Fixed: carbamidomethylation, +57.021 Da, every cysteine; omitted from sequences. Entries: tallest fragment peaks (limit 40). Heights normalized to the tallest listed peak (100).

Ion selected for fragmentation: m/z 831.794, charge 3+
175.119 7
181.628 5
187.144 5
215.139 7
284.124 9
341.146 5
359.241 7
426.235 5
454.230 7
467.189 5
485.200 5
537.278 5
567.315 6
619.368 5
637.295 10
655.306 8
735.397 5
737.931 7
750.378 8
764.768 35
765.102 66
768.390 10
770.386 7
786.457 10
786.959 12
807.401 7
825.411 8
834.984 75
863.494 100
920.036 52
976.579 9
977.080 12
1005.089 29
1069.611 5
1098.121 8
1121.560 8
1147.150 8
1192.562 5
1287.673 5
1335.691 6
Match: GGSPGEGLLGPPPPPRPVPFLDALR
Confidence: probable, 90%
Molecular formula: C115H181N31O31
Bonds covered: 12 of 24
Organism: Cricetulus griseus
Precursor neutral mass: 2492.360 Da
Order not fixed by the main ion series: G1-S3, P13-D22, A23-L24
Annotated peaks: [(175.119, "y1"), (359.241, "y3"), (737.931, "y13^2+"), (786.457, "y14^2+"), (834.984, "y15^2+"), (863.494, "y16^2+"), (920.036, "y17^2+"), (976.579, "y18^2+"), (1005.089, "y19^2+"), (1069.611, "y20^2+"), (1098.121, "y21^2+"), (764.768, "y22^3+"), (485.200, "b6"), (655.306, "b8"), (768.390, "b9"), (825.411, "b10"), (467.189, "b6-H2O"), (637.295, "b8-H2O"), (750.378, "b9-H2O"), (807.401, "b10-H2O"), (284.124, "int PGE"), (341.146, "int PGEG"), (454.230, "int PGEGL"), (567.315, "int PGEGLL"), (765.102, "y22^3+ iso1"), (786.959, "y14^2+ iso1"), (977.080, "y18^2+ iso1")]

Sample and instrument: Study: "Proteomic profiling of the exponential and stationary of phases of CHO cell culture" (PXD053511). The sample comes from Cricetulus griseus. The sample: strain: CHO-K1GS (non-antibody producing); material: cell pellet; medium: CD FortiCHO with 4 mM L-glutamine; treatment: cycloheximide before harvest; dose: 100 µg/ml for 5 min; time: 96 h (exponential phase). Protease used: trypsin. Precursors were fragmented using HCD; instrument: Orbitrap Eclipse.